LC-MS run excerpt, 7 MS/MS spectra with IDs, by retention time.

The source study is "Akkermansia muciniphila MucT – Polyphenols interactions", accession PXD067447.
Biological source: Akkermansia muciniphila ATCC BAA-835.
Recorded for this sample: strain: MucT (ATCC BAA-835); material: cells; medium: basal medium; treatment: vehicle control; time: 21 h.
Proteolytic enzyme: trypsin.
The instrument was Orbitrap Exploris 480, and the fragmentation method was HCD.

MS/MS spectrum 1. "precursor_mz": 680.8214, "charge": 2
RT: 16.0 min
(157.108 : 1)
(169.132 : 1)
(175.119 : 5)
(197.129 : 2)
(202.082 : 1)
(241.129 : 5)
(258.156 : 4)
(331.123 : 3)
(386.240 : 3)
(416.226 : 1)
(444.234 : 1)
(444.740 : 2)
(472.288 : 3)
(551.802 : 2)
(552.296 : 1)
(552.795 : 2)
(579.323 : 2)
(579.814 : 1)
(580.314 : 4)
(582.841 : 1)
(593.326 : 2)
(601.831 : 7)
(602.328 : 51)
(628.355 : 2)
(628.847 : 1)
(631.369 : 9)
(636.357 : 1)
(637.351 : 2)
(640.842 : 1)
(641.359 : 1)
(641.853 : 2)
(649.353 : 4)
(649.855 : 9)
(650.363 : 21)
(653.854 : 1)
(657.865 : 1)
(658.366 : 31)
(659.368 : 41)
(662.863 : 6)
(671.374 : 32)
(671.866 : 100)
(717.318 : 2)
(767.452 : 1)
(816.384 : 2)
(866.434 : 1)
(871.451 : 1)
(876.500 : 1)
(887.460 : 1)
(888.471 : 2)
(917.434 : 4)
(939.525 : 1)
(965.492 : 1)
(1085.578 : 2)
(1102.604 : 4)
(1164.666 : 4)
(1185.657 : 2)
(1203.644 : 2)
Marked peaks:
m/z 175.119: y1
m/z 917.434: y9
m/z 331.123: b3
m/z 717.318: y7
m/z 816.384: y8
m/z 202.082: b2
m/z 157.108: y1-H2O
m/z 416.226: y4
Ranked matches:
- SNEITVDADGSPR (0.90)
Calculated monoisotopic mass: 1359.6266 Da; Order not shown by the fragments: S1-N2, D7-D9, G10-P12

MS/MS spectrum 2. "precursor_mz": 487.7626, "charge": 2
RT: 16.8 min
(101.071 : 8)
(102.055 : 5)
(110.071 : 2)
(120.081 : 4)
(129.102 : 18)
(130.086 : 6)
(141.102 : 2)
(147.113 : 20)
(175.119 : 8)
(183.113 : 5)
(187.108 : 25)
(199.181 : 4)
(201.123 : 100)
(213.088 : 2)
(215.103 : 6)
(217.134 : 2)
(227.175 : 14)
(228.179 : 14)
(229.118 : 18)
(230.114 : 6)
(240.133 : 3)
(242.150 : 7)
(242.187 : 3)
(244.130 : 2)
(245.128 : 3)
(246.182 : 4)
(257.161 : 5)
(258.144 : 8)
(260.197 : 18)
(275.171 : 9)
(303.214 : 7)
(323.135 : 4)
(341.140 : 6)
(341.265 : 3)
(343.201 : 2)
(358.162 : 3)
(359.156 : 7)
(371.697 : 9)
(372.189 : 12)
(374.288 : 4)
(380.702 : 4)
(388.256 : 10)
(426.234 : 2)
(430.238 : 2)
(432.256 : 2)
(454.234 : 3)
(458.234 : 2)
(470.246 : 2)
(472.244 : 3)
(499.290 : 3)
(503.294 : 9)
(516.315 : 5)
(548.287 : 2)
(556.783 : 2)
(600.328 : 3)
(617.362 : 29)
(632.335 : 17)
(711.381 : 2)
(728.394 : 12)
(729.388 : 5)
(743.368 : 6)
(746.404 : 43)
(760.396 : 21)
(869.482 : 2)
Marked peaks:
m/z 201.123: a2
m/z 746.404: y6
m/z 617.362: y5
m/z 147.113: y1
m/z 229.118: b2
m/z 129.102: y1-H2O
m/z 728.394: y6-H2O
m/z 388.256: y3
m/z 275.171: y2
m/z 258.144: y2-NH3
m/z 101.071: imm(Q)
m/z 359.156: internal ETQ
m/z 242.150: internal QI
m/z 130.086: y1-NH3
m/z 230.114: internal TQ
m/z 257.161: y2-H2O
m/z 102.055: imm(E)
m/z 516.315: y4
m/z 499.290: y4-NH3
m/z 358.162: b3
Ranked matches:
- DLETQIQK (0.99)
Calculated monoisotopic mass: 973.5080 Da; Order not shown by the fragments: D1-L2

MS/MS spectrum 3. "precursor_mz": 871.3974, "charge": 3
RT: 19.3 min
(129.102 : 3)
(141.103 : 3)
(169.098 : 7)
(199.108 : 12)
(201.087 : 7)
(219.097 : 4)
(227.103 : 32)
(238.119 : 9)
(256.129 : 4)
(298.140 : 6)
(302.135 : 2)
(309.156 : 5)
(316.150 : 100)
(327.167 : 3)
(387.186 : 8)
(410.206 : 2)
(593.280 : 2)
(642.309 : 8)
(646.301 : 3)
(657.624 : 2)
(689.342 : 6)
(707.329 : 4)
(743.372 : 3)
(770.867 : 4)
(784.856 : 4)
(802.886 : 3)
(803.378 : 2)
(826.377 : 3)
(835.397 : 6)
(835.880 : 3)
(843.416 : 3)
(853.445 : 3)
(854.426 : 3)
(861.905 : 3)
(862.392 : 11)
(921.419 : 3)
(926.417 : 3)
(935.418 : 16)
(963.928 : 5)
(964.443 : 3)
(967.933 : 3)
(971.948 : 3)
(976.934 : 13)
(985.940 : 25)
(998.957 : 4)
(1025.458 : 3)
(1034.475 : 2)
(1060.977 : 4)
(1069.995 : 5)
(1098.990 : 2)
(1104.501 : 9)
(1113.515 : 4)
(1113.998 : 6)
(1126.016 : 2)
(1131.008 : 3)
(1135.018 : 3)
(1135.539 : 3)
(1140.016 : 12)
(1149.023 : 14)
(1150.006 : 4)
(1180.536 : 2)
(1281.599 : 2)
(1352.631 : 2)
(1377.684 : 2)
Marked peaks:
m/z 316.150: y3
m/z 227.103: internal PE
m/z 985.940: b17 2+
m/z 935.418: b16 2+
m/z 1149.023: b21 2+
m/z 976.934: b17-H2O 2+
m/z 199.108: internal TP
m/z 1140.016: b21-H2O 2+
m/z 862.392: b15-NH3 2+
m/z 1104.501: b20-H2O 2+
m/z 238.119: internal PAS-H2O
m/z 387.186: y4
m/z 642.309: y7
m/z 201.087: y2-H2O
m/z 169.098: internal PA
m/z 298.140: y3-H2O
m/z 1069.995: b19 2+
m/z 1113.515: b20 2+
m/z 256.129: internal PAS
m/z 219.097: y2
m/z 707.329: b5
m/z 1060.977: b19-H2O 2+
m/z 784.856: b13 2+
m/z 926.417: b16-H2O 2+
m/z 327.167: internal PASA
m/z 826.377: b14-H2O 2+
m/z 141.103: internal PA-CO
m/z 861.905: b15-H2O 2+
m/z 1025.458: b18-H2O 2+
m/z 1034.475: b18 2+
m/z 1352.631: b11
m/z 1281.599: b10
m/z 1180.536: b9
m/z 302.135: internal ETA
m/z 593.280: b4
Ranked matches:
- WRYSNKSEETASETAETPASAPEA (0.99)
Calculated monoisotopic mass: 2611.1674 Da; Order not shown by the fragments: W1-S4, K6-E9, S12-E13, T14-E16, E23-A24

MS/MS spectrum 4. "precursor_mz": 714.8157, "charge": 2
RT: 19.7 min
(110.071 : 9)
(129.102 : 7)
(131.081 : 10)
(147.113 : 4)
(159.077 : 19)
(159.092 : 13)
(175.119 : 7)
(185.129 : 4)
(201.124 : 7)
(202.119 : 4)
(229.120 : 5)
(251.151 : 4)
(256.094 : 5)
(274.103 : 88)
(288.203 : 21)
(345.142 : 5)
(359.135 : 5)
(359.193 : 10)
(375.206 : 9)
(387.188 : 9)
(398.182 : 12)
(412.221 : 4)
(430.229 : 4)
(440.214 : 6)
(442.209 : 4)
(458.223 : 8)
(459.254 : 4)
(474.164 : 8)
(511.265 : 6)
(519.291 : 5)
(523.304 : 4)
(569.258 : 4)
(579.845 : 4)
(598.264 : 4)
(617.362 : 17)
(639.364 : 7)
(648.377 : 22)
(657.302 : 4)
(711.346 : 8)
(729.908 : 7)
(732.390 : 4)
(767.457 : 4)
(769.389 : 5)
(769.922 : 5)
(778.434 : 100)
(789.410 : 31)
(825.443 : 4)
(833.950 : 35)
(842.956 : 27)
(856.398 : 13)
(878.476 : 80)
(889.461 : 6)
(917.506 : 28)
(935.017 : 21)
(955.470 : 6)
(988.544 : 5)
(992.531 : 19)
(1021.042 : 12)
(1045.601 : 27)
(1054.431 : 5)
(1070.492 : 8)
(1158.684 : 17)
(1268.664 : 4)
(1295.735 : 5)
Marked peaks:
m/z 159.092: imm(W)
m/z 856.398: y7
m/z 110.071: imm(H)
m/z 375.206: y3
m/z 1070.492: y9
m/z 474.164: b4
m/z 129.102: y1-H2O
m/z 955.470: y8
m/z 359.135: b3
m/z 1054.431: b9
m/z 147.113: y1
m/z 657.302: y11 2+
Ranked matches:
- DGWDVSHQEPMK (0.90)
Calculated monoisotopic mass: 1427.6140 Da; Order not shown by the fragments: G2-W3, S6-E9, P10-M11
Probable co-eluting peptide: TGDLAEPYHLKKGDTVEIR, charge 3, m/z 714.71; its peaks: b2 159.077, y1 175.119, b3 274.103, y2 288.203, b4 387.188, b5 458.223, y5 617.362, y6 732.390, y7 789.410, y8 917.506, y9 1045.601, y10 1158.684

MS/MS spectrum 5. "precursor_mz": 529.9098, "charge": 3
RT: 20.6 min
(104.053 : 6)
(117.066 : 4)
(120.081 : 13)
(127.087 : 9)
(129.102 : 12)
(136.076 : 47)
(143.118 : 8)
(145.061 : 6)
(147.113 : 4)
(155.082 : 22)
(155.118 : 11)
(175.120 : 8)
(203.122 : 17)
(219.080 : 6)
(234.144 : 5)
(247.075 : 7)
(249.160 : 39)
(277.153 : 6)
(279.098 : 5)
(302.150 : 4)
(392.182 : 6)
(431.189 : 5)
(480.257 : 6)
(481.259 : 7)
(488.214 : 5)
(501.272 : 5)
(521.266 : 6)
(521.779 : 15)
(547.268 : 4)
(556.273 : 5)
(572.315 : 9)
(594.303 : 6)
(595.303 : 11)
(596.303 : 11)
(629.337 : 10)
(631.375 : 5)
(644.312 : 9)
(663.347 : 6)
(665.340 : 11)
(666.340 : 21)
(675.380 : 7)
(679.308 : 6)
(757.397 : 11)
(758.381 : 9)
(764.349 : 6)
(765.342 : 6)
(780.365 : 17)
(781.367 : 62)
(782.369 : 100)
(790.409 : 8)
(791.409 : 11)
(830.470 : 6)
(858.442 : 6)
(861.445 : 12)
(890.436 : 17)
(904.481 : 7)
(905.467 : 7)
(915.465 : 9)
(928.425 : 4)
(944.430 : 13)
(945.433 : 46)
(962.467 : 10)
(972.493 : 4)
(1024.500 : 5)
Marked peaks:
m/z 136.076: imm(Y)
m/z 203.122: a2
m/z 129.102: y1-H2O
m/z 861.445: y8
m/z 790.409: y7
m/z 675.380: y6
m/z 679.308: y12 2+
m/z 104.053: imm(M)
m/z 1024.500: y9
m/z 234.144: y2
m/z 556.273: y10 2+
m/z 147.113: y1
m/z 547.268: y10-H2O 2+
Ranked matches:
- VMDMSYADGDRISK (0.99)
Calculated monoisotopic mass: 1586.7069 Da; Order not shown by the fragments: V1-M2, D3-M4, G9-I12
Probable co-eluting peptide: LYDANGFTR, charge 2, m/z 528.76; its peaks: y1 175.120, b2 277.153, b3 392.182, y4 480.257, y5 594.303, y6 665.340, y7 780.365

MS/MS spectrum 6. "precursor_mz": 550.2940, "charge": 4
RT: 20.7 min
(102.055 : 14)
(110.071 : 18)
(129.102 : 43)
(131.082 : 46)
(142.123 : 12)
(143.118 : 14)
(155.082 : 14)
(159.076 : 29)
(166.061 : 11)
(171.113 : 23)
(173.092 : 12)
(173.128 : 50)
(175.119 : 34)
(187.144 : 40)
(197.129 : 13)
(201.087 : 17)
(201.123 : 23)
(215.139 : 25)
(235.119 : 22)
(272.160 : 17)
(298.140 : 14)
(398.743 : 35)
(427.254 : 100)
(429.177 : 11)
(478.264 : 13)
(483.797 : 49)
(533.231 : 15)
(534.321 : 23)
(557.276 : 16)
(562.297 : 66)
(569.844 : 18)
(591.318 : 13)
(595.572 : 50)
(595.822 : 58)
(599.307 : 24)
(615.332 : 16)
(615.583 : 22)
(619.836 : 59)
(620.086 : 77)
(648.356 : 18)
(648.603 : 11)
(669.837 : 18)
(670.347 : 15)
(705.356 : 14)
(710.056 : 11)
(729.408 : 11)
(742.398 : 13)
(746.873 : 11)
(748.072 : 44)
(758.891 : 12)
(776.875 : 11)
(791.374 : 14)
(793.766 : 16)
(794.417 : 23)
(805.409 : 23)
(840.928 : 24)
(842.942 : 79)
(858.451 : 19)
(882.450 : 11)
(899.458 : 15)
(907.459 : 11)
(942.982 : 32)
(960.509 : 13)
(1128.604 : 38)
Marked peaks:
m/z 842.942: y15 2+
m/z 562.297: y15 3+
m/z 619.836: b12 2+
m/z 129.102: y1-H2O
m/z 187.144: a2
m/z 1128.604: y10
m/z 942.982: y17 2+
m/z 215.139: b2
m/z 794.417: y14 2+
m/z 272.160: internal TVA
m/z 557.276: internal PAEMK
m/z 102.055: imm(E)
m/z 298.140: internal AEP
m/z 478.264: y4
m/z 960.509: y8
m/z 197.129: b2-H2O
m/z 758.891: y13 2+
m/z 907.459: y16 2+
m/z 429.177: internal PAEM
Ranked matches:
- ITVAEPAEMKPAPKEQPFSK (0.90)
Calculated monoisotopic mass: 2197.1453 Da; Order not shown by the fragments: I1-T2, E8-K10, P11-A12, P13-Q16, P17-K20

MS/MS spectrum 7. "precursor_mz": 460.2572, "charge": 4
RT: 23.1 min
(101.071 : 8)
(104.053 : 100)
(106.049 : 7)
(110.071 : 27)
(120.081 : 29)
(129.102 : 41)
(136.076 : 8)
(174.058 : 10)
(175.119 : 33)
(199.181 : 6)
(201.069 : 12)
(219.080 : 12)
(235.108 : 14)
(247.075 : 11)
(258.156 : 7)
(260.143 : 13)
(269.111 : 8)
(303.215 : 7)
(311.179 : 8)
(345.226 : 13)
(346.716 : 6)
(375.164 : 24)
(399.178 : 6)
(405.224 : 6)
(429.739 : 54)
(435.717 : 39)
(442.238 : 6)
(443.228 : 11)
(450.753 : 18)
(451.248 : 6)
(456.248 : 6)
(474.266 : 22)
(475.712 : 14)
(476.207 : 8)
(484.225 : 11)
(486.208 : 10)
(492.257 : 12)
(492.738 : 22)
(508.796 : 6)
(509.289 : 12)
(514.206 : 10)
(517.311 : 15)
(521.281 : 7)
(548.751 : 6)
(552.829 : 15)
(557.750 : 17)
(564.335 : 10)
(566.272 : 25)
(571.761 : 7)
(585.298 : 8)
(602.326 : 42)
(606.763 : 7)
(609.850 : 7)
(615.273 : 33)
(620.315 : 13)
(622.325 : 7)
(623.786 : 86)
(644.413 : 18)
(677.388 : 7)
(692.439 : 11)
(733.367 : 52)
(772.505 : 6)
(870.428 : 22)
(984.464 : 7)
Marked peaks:
m/z 175.119: y1
m/z 120.081: imm(F)
m/z 644.413: y5
m/z 517.311: y8 2+
m/z 552.829: y9 2+
m/z 620.315: b5
m/z 492.257: b4
m/z 101.071: imm(Q)
m/z 609.850: y10 2+
m/z 303.215: y2
m/z 258.156: b2
m/z 772.505: y6
m/z 405.224: b3
m/z 508.796: y8-NH3 2+
Ranked matches:
- TRFSQNANFKDLLKR (0.99)
Calculated monoisotopic mass: 1836.9959 Da; Order not shown by the fragments: T1-R2, N8-F9, D11-L13